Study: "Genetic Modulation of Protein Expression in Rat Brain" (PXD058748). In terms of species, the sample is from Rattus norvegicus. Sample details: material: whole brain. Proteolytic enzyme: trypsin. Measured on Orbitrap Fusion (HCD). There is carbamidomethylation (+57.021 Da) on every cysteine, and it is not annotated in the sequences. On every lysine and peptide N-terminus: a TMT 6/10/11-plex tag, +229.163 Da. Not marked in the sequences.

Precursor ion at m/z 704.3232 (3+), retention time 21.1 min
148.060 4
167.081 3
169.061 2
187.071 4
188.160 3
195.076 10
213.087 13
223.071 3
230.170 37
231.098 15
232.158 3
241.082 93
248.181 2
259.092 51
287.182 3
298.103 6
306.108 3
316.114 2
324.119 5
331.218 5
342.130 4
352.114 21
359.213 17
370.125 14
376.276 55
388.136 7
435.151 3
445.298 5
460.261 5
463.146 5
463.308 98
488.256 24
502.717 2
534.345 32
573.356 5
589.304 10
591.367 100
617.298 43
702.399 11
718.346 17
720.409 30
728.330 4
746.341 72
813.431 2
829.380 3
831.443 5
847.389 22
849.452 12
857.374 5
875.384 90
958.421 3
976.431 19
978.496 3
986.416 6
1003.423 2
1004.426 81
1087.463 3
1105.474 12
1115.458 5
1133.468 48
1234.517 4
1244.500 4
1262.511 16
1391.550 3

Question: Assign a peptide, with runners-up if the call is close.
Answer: EEEEEEEEEEGASK
Confidence in the match: 0.99
Could also be: none

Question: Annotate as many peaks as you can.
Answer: 591.367 (y4) | 463.308 (y2) | 241.082 (internal EE-H2O) | 875.384 (b5) | 1004.426 (b6) | 746.341 (b4) | 376.276 (y1) | 259.092 (internal EE) | 1133.468 (b7) | 617.298 (b3) | 230.170 (tag ion) | 534.345 (y3) | 720.409 (y5) | 488.256 (b2) | 847.389 (a5) | 976.431 (a6) | 359.213 (b1) | 718.346 (a4) | 1262.511 (b8) | 231.098 (internal EE-CO) | 370.125 (internal EEE-H2O) | 849.452 (y6) | 1105.474 (a7) | 702.399 (y5-H2O) | 589.304 (a3) | 388.136 (internal EEE) | 298.103 (internal EEG-H2O) | 986.416 (b6-H2O) | 831.443 (y6-H2O) | 331.218 (a1) | 857.374 (b5-H2O) | 573.356 (y4-H2O) | 445.298 (y2-H2O) | 460.261 (a2) | 1115.458 (b7-H2O) | 187.071 (internal EG) | 1244.500 (b8-H2O) | 728.330 (b4-H2O) | 1234.517 (a8) | 1391.550 (b9) | 978.496 (y7) | 287.182 (y4-H2O++) | 232.158 (y2++) | 316.114 (internal EEG) | 169.061 (internal EG-H2O)

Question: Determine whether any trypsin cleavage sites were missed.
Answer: No missed sites.